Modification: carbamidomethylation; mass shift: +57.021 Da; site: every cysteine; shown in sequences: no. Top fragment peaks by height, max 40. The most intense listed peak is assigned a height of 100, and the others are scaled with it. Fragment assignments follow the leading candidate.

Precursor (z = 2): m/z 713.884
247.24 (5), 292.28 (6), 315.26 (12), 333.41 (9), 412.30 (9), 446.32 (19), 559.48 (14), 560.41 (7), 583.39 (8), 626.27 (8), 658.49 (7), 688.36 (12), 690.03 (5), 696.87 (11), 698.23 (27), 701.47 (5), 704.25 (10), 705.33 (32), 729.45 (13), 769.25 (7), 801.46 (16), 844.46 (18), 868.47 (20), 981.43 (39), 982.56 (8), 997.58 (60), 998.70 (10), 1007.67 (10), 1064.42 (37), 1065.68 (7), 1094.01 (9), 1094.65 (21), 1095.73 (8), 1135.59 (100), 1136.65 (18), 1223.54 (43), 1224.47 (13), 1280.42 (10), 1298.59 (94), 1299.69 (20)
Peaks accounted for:
  333.41 y3
  446.32 y4
  559.48 y5
  658.49 y6
  729.45 y7
  844.46 y8
  1007.67 y9
  1064.42 y10
  1135.59 y11
  1298.59 y12
  292.28 b2
  583.39 b5
  698.23 b6
  769.25 b7
  868.47 b8
  981.43 b9
  1094.65 b10
  1223.54 b11
  315.26 y3-H2O
  705.33 precursor-H2O(2+)
  560.41 y5 isotope
  982.56 b9 isotope
  1095.73 b10 isotope
  1136.65 y11 isotope
  1224.47 b11 isotope
  1299.69 y12 isotope
Proposed sequence: KYAGYDAVIIEGK (99%)
Modifications: none
Chemical formula: C66H103N15O20
Share of listed intensity explained: 77%
Cleavages seen: 11 of 12
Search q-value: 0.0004
Protein: Aldehyde ferredoxin oxidoreductase family protein (FXB42_01365, A0A5D0WVH4)
Residues: 103-115
Taxon: Acetobacterium wieringae
Cleavage: one end was not made by the enzyme

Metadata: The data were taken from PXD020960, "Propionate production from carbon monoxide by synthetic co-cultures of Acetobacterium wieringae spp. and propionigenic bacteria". Species in the dataset: Acetobacterium wieringae and Anaerotignum neopropionicum DSM 3847. Cell pellets lysed in SDS buffer with sonication; 60 µg protein run shortly on SDS-PAGE, lane cut into four slices, reduced, alkylated, in-gel trypsin digested, C18 cleanup; nanoLC C18 reversed phase, LTQ-Orbitrap XL positive mode, data-dependent CID MS/MS, label-free quantitation. Sample conditions: strain: Acetobacterium wieringae strain JM + Anaerotignum neopropionicum DSM 3847; material: cell pellet; treatment: carbon monoxide with 20 mM acetate; medium: basal medium with 1 mM formate, 0.1 g/L yeast extract, 20 mM acetate, CO/N2/CO2 (50:30:20) headspace; time: day 4; extract: SDS lysate, in-gel trypsin digest; fraction: gel slice 2. Cleavage enzyme: trypsin. Fragmentation method: CID. Fragments were measured at unit resolution, so match them within 0.5 m/z.